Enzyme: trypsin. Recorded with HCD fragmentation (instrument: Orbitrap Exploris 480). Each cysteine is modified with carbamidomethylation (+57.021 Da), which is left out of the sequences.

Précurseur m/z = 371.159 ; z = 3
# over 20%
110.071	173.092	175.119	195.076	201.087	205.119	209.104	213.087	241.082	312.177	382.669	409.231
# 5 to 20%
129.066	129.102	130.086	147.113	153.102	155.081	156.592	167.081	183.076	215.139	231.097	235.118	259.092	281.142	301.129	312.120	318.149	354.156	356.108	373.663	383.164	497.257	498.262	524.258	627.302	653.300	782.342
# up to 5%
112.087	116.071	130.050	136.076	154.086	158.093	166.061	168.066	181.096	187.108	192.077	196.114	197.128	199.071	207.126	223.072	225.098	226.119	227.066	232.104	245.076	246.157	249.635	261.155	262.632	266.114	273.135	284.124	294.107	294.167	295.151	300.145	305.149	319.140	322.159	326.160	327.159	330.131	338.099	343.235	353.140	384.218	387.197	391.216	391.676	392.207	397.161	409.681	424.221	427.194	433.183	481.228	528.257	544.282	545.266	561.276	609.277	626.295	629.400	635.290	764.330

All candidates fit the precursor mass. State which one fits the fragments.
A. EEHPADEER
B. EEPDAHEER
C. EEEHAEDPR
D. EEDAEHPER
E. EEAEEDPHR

Pick E, EEAEEDPHR. Matching the b and y ions to the spectrum gives 3 for A, 3 for B, 4 for C, 3 for D and 13 for E.

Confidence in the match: 0.99
Marked peaks:
mz,ion
175.119,y1
312.177,y2
156.592,y2++
409.231,y3
205.119,y3++
524.258,y4
262.632,y4++
653.300,y5
782.342,y6
391.676,y6++
427.194,y7++
259.092,b2
330.131,b3
158.093,y1-NH3
294.167,y2-H2O
295.151,y2-NH3
392.207,y3-NH3
635.290,y5-H2O
318.149,y5-H2O++
764.330,y6-H2O
382.669,y6-H2O++
383.164,y6-NH3++
241.082,b2-H2O
312.120,b3-H2O
231.097,a2
173.092,internal-EA-CO
183.076,internal-EA-H2O
201.087,internal-EA
207.126,internal-PH-CO
213.087,internal-DP
227.066,internal-ED-H2O
235.118,internal-PH
245.076,internal-ED
110.071,H immonium
112.087,R-NH3 immonium